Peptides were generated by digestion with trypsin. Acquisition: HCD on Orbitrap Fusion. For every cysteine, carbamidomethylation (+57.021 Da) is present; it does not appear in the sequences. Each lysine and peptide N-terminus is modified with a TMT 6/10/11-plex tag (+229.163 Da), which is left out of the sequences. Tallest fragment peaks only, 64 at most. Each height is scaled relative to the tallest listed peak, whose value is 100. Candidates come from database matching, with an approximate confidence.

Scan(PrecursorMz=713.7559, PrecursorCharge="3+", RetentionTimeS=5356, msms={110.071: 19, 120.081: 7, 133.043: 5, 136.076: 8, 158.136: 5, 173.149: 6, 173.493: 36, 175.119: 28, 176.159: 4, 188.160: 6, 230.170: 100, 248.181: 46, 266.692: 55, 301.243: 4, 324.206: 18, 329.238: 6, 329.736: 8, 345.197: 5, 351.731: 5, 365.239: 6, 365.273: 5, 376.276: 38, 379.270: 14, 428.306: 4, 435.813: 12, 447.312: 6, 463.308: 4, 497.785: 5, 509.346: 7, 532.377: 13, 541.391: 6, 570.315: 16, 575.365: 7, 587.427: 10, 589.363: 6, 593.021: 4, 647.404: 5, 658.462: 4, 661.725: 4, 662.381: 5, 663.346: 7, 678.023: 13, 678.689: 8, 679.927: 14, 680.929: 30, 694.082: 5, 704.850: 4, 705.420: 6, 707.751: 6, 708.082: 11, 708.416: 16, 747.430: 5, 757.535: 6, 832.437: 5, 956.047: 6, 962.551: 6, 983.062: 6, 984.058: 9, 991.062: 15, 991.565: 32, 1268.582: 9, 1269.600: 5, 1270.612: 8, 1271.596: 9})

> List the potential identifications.
KAVLFCLSDDKR (firm, 99%)

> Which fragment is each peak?
175.119: y(1), 532.377: y(2), 266.692: y(2)²⁺, 647.404: y(3), 324.206: y(3)²⁺, 962.551: y(6), 587.427: b(1), 658.462: b(2), 329.736: b(2)²⁺, 757.535: b(3), 379.270: b(3)²⁺, 435.813: b(4)²⁺, 509.346: b(5)²⁺, 589.363: b(6)²⁺, 832.437: y(5)-NH3, 707.751: p-H2O³⁺, 708.082: p-NH3³⁺, 120.081: Imm-F, 133.043: Imm-C(cam), 230.170: intact tag, 708.416: p-NH3³⁺ iso1

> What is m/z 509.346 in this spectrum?
The m/z 509.346 peak is b(5)²⁺, meaning the first 5 residues (KAVLF), charge 2+.

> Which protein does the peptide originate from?
Cofilin-2 (CFL2, Q5G6V9), residues 34 to 45.

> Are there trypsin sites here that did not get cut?
2, located after K1 and K11.